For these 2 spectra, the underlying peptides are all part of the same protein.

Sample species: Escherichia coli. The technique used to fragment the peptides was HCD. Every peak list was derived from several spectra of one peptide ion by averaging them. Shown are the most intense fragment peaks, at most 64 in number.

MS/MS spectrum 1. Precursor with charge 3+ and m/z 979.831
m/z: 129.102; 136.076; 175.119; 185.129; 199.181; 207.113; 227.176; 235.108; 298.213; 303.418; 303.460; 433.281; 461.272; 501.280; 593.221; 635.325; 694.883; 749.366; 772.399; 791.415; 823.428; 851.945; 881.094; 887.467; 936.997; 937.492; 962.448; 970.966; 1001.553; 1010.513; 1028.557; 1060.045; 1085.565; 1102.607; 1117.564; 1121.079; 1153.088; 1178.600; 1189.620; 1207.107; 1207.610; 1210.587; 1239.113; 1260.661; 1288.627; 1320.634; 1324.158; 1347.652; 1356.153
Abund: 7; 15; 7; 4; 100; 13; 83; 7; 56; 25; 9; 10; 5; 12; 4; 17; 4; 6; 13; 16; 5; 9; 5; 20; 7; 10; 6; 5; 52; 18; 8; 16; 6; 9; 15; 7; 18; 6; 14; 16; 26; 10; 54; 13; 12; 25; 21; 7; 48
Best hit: IIAYGDADVM(ox)VAGGAEKASTPLGVGGFGAAR
Probability: 0.99
Alternative assignments: none found
Annotated peaks:
* 199.181 = a2
* 227.176 = b2
* 298.213 = b3
* 1239.113 = y27^2
* 1001.553 = y11
* 1356.153 = y29^2
* 1207.610 = y27-CH4SO^2 13C
* 1320.634 = y28^2
* 1324.158 = y29-CH4SO^2
* 887.467 = y20^2
* 1010.513 = y22^2
* 1153.088 = y25^2
* 635.325 = y7
* 1207.107 = y27-CH4SO^2
* 791.415 = y9
* 1060.045 = y23^2
* 136.076 = imm. Y
* 1117.564 = y24^2
* 1189.620 = y13
* 207.113 = internal-AY-CO
* 1260.661 = y14
* 1288.627 = y28-CH4SO^2
* 501.280 = y11^2
* 937.492 = y21^2 13C
* 1210.587 = y26^2
* 433.281 = a4
* 851.945 = y19^2
* 1102.607 = y12
* 936.997 = y21^2
* 175.119 = y1
* 235.108 = internal-AY
* 1121.079 = y25-CH4SO^2
* 1347.652 = y29-NH3^2
* 1085.565 = y12-NH3
* 1178.600 = y26-CH4SO^2
* 823.428 = y18^2
* 461.272 = b4
* 185.129 = internal-IA
* 694.883 = y15^2

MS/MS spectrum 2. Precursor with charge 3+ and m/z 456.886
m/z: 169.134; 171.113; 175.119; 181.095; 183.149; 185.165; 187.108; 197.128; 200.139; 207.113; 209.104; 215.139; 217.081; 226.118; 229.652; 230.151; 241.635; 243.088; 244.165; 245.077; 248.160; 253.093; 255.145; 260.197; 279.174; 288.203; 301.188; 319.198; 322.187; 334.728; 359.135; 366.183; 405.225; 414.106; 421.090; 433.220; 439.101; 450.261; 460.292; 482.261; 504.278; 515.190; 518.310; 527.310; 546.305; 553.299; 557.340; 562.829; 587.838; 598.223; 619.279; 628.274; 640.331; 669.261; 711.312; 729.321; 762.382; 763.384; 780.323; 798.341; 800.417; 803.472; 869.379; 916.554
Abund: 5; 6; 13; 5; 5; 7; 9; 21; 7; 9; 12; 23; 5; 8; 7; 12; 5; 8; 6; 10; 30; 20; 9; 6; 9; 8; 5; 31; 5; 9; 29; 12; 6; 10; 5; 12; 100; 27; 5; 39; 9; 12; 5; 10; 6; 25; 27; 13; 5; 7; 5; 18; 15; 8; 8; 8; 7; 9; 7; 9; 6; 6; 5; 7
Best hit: IDHFDTSAYATK
Probability: 0.99
Alternative assignments: none found
Annotated peaks:
* 482.261 = y4
* 319.198 = y3
* 248.160 = y2
* 553.299 = y5
* 628.274 = b5
* 640.331 = y6
* 515.190 = internal-DHFD
* 230.151 = y2-H2O
* 798.341 = b7-H2O
* 729.321 = b6
* 711.312 = b6-H2O
* 241.635 = y4^2
* 301.188 = y3-H2O
* 869.379 = b8-H2O
* 619.279 = y11-H2O^2

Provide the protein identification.
3-oxoacyl-[acyl-carrier-protein] synthase 2 (fabF, P0AAI5).

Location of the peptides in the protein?
IDHFDTSAYATK (38-49), IIAYGDADVMVAGGAEKASTPLGVGGFGAAR (177-207).

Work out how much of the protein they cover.
43 of the 413 residues, or 10%.